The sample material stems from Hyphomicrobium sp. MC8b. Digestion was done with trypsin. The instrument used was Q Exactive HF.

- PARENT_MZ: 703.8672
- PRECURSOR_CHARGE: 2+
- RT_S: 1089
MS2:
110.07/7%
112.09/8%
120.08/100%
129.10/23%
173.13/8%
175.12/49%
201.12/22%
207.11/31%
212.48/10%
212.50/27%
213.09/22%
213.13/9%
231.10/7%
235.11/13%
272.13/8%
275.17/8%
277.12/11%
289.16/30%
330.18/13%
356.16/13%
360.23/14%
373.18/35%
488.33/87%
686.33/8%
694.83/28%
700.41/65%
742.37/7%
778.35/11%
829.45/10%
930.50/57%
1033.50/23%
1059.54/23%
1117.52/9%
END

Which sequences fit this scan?
ISFETEPDKRGK, 0.99

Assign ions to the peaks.
  112.09 imm R-NH3
  120.08 imm F
  129.10 y1-H2O
  173.13 a2
  201.12 b2
  207.11 internal SF-CO
  213.09 internal PD
  231.10 internal ET
  235.11 internal SF
  277.12 internal FE
  330.18 b3-H2O
  360.23 y3
  488.33 y4
  700.41 y6
  829.45 y7
  930.50 y8
  1059.54 y9